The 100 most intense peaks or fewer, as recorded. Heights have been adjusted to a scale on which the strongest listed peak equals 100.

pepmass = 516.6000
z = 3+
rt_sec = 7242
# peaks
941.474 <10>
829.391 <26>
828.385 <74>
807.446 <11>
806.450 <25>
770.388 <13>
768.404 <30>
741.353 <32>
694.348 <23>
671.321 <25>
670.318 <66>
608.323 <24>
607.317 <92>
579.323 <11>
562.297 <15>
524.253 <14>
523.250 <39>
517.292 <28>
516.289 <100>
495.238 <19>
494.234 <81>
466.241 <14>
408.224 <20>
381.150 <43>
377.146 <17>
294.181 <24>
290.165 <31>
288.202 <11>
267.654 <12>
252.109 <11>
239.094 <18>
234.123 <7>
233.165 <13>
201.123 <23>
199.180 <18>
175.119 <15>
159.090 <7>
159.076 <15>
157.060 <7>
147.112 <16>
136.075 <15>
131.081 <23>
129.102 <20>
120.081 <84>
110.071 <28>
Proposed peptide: GGHEIILSAFDNFK
Assignment confidence: 0.99
Not ruled out: none in contention
Calculated monoisotopic mass: 1546.7780 Da | Matched intensity: 68% | From protein: Formin-like protein 2 (FMNL2, Q96PY5) | Organism: Homo sapiens | Residues whose order the peaks leave open: G1-H3
Peak annotations:
Imm-H	110.07
Imm-F	120.08
y1-H2O	129.10
int. SA-CO	131.08
y1	147.11
int. SA	159.08
int. LS	201.12
b3	252.11
y2	294.18
int. FDN	377.15
b4	381.15
y3	408.22
a5	466.24
b5	494.23
b5 13C	495.24
y4	523.25
y4 13C	524.25
a6	579.32
b6	607.32
b6 13C	608.32
y5	670.32
y5 13C	671.32
y6	741.35
y7	828.39
y7 13C	829.39
y8	941.47

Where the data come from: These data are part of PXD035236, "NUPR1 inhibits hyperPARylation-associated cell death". This one is from Homo sapiens. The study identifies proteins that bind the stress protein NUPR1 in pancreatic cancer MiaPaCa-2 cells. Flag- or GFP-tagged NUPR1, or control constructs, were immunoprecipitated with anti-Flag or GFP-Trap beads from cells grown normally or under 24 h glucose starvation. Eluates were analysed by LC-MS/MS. Sample conditions: strain: MiaPaCa-2; material: cell lysate immunoprecipitate; genotype: Flag-NUPR1 overexpression; treatment: control (complete DMEM); time: 24 h; extract: anti-Flag immunoprecipitation. Peptides were generated by digestion with trypsin. The spectra come from Q Exactive Plus, and fragmentation was by HCD.